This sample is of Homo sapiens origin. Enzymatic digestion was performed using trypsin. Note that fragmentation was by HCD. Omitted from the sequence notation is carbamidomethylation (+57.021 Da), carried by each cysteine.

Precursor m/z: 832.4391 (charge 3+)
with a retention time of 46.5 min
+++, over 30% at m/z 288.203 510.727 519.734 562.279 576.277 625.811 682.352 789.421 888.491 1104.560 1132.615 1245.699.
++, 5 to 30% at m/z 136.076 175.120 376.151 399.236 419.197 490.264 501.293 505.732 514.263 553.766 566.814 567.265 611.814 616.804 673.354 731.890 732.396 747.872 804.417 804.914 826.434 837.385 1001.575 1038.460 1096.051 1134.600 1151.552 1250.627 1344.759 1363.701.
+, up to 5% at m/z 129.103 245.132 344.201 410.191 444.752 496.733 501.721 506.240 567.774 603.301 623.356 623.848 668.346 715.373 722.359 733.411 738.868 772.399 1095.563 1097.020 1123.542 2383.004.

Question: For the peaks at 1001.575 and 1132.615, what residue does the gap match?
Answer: The match is methionine (M): gap 131.040, residue mass 131.040.

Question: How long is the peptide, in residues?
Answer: Residue count: 22.

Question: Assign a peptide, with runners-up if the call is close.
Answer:
  ELRDHADSNIVIMLVGNKSDLR | 0.98

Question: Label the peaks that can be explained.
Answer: 175.12 y1, 245.13 internal-IM, 288.20 y2, 344.20 internal-VIM, 399.24 b3, 410.19 b7-H2O 2+, 419.20 b7 2+, 444.75 y8 2+, 490.26 y4, 501.29 y9 2+, 510.73 b9-H2O 2+, 514.26 b4, 519.73 b9 2+, 566.81 y10 2+, 567.27 b10-H2O 2+, 576.28 b10 2+, 616.80 b11-H2O 2+, 623.36 y11 2+, 625.81 b11 2+, 673.35 b12-H2O 2+, 682.35 b12 2+, 715.37 y6-NH3, 722.36 b6, 732.40 y6, 738.87 b13-H2O 2+, 747.87 b13 2+, 772.40 y7-NH3, 789.42 y7, 804.42 b14 2+, 804.91 b14 2+ iso1, 826.43 prec-H2O 3+, 837.39 b7, 888.49 y8, 1001.58 y9, 1038.46 b9, 1095.56 b20-H2O 2+, 1096.05 b20-NH3 2+, 1104.56 b20 2+, 1132.62 y10, 1151.55 b10, 1245.70 y11, 1250.63 b11, 1344.76 y12, 1363.70 b12

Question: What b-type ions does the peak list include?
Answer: b3, b4, b6, b7, b9, b10, b11, b12, b13, b14 and b20.

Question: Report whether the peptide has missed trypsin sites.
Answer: Uncut after R3 and K18; total 2.

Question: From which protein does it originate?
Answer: Ras-related protein Rab-11B (RAB11B, Q15907), residues 108 to 129 (other genes whose proteins hold it: 1).